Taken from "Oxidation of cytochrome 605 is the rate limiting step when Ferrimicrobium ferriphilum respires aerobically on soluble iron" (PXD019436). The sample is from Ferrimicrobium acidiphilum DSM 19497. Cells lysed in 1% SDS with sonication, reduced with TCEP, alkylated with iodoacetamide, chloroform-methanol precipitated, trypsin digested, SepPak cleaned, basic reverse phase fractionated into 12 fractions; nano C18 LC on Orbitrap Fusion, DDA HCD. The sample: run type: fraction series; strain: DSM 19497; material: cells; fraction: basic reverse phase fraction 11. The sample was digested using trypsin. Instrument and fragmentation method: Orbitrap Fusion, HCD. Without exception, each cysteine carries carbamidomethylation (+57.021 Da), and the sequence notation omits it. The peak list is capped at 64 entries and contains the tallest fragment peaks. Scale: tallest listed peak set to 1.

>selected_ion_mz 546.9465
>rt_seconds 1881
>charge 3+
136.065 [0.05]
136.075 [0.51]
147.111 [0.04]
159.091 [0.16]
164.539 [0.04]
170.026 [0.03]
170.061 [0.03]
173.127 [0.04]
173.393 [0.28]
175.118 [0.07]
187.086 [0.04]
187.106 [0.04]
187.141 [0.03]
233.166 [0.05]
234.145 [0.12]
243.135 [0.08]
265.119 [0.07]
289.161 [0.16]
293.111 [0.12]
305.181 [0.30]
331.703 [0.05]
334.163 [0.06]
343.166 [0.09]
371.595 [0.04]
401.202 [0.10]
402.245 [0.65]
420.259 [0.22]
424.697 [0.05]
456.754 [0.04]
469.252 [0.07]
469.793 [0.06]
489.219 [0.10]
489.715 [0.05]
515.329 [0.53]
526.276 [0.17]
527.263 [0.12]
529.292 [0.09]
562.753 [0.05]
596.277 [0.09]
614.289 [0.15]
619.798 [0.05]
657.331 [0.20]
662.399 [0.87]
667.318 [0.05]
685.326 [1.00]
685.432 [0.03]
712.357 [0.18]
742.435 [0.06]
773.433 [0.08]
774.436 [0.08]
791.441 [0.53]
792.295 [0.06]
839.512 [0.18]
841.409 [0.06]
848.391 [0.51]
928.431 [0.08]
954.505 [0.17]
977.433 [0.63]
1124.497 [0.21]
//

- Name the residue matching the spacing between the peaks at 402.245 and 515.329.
  A difference of 113.084 is observed; it matches leucine or isoleucine (L/I), residue mass 113.084.

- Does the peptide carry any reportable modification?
  Yes. Modification list: deamidation on Q5.

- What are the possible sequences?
  RPSGQ(deam)SAYEFLLNR (prob. 95%)

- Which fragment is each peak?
  685.326 → b_7
662.399 → y_5
402.245 → y_3
977.433 → b_9
791.441 → y_6
515.329 → y_4
136.075 → imm. Y
848.391 → b_8
1124.497 → b_10
657.331 → a_7
954.505 → y_7
289.161 → y_2
614.289 → b_6
293.111 → int YE
489.219 → b_9^2
343.166 → b_7^2
596.277 → b_6-18
773.433 → y_6-18
265.119 → int YE-28
175.118 → y_1
334.163 → b_7-18^2
424.697 → b_8^2
562.753 → b_10^2
331.703 → y_5^2
667.318 → b_7-18

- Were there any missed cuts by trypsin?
  It has none.

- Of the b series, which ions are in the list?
  b6, b7, b8, b9 and b10.

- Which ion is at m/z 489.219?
  That's b_9^2 at m/z 489.219, in other words the first 9 residues (RPSGQSAYE), charge 2+.

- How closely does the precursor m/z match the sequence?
  Calculated m/z 546.9460 implies an error of +0.9 ppm.